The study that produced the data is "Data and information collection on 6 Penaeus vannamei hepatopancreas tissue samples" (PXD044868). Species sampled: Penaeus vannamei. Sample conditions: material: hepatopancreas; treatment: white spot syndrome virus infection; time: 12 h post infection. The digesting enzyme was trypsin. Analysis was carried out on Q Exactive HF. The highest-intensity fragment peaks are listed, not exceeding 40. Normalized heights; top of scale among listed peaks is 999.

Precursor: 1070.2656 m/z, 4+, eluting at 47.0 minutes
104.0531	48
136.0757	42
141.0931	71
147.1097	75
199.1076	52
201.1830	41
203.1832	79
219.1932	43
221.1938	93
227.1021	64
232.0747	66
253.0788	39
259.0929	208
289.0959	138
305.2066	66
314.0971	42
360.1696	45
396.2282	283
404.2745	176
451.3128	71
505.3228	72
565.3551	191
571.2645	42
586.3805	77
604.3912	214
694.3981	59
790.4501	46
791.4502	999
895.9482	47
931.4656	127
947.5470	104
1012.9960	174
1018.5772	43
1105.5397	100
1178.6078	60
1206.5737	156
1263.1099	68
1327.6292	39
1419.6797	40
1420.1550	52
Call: (+304.21)-VTVPIVSDDEC(+57.02)RDAYGQSDIEDSMIC(+57.02)AGVPEGGK(+304.21) [almost certain, 99%]
Modifications: an iTRAQ 8-plex tag on the N-terminus, carbamidomethylation on C11, carbamidomethylation on C26 and an iTRAQ 8-plex tag on K34
Calculated mass: 4277.0388 Da
Precursor mass error: -1.3 ppm
Intensity explained: 80%
Backbone bonds with an ion: 17 of 33
Precursor neutral mass: 4277.033 Da
Stretches of unproven order: P4-D13, G16-Q17, S18-D19, D22-I25, G28-V29
Matched peaks:
104.0531	48 <M immonium>
136.0757	42 <Y immonium>
141.0931	71 <unassigned>
147.1097	75 <unassigned>
199.1076	52 <internal-PE-CO>
201.1830	41 <unassigned>
203.1832	79 <unassigned>
219.1932	43 <unassigned>
221.1938	93 <unassigned>
227.1021	64 <internal-PE>
232.0747	66 <internal-C(+57.02)A>
253.0788	39 <unassigned>
259.0929	208 <unassigned>
289.0959	138 <internal-C(+57.02)AG>
305.2066	66 <unassigned>
314.0971	42 <unassigned>
360.1696	45 <unassigned>
396.2282	283 <y5 2+>
404.2745	176 <b1>
451.3128	71 <y1>
505.3228	72 <b2>
565.3551	191 <y3>
571.2645	42 <unassigned>
586.3805	77 <b3-H2O>
604.3912	214 <b3>
694.3981	59 <y4>
790.4501	46 <unassigned>
791.4502	999 <y5>
895.9482	47 <b13 2+>
931.4656	127 <b14 2+>
947.5470	104 <y7>
1012.9960	174 <b15 2+>
1018.5772	43 <y8>
1105.5397	100 <b17 2+>
1178.6078	60 <y9>
1206.5737	156 <b19 2+>
1263.1099	68 <b20 2+>
1327.6292	39 <b21 2+>
1419.6797	40 <b23-H2O 2+>
1420.1550	52 <b23-NH3 2+>